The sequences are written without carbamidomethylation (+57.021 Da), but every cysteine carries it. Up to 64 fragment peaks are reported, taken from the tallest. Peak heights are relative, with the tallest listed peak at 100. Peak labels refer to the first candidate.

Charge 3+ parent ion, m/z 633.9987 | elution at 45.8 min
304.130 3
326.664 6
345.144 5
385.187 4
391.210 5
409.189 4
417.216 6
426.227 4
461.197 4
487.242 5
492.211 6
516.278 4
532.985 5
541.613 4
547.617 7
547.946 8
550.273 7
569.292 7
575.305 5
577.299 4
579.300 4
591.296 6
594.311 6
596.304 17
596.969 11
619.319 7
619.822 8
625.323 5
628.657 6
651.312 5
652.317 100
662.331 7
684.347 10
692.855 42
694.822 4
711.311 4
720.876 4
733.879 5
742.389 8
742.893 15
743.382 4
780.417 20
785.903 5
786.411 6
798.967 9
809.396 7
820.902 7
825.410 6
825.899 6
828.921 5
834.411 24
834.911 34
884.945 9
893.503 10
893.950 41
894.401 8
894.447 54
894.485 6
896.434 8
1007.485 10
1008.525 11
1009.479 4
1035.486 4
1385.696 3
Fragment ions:
m/z 426.227: y3
m/z 652.317: y5
m/z 326.664: y5^2
m/z 780.417: y6
m/z 893.503: y7
m/z 1008.525: y8
m/z 619.319: y10^2
m/z 692.855: y11^2
m/z 742.389: y12^2
m/z 785.903: y13^2
m/z 893.950: y15^2
m/z 596.304: y15^3
m/z 417.216: b4
m/z 516.278: b5
m/z 1007.485: b9
m/z 409.189: y3-NH3
m/z 684.347: y11-NH3^2
m/z 733.879: y12-NH3^2
m/z 884.945: y15-H2O^2
m/z 304.130: int FS[-18.0106]S
m/z 345.144: int TQD
m/z 492.211: int FTQD
m/z 619.822: y10^2 isotope
m/z 786.411: y13^2 isotope
m/z 894.447: y15^2 isotope
Top hit: IFS[-18.0106]SVFTQDLKPENHR - moderate; IFSS[-18.0106]VFTQDLKPENHR - very weak

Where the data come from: Origin (species): Adineta vaga. Sample details: material: whole animal soluble protein extract. Proteins were cut into peptides with trypsin. Tandem mass spectra were obtained on timsTOF Pro.